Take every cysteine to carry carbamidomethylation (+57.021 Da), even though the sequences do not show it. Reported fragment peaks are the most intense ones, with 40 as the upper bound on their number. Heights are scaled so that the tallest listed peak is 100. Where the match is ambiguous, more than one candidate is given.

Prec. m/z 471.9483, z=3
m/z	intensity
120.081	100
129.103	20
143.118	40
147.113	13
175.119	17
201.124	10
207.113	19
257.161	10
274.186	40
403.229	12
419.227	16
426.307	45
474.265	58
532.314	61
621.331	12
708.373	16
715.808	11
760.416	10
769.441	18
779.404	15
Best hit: KAILIDDILNTGK (99%)
PTMs: none; Calculated mass: 1412.8239 Da; Mass error: -0.6 ppm; Intensity explained: 34%; Bonds covered: 6 of 12; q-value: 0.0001; From protein: Putative ribose-phosphate pyrophosphokinase 2 (prs2, Q8DU94); Residues: 221-233; Protein's organism: Streptococcus mutans; Measured neutral mass: 1412.823 Da; Order taken from the database: K1-L4, I5-D6, N10-G12
Ions assigned: 129.10 y1-H2O+, 147.11 y1+, 419.23 y4+, 426.31 b4+, 532.31 y5+, 760.42 y7+, 769.44 b7+

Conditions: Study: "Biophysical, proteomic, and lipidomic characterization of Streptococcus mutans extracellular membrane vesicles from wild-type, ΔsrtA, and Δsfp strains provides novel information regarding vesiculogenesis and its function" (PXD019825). Source organism: Streptococcus mutans serotype C. Recorded for this sample: material: cytoplasmic membrane; medium: Terleckyj defined medium; genotype: sfp deletion. The sample was digested using trypsin. The mass spectrometer used for acquisition was Q Exactive HF.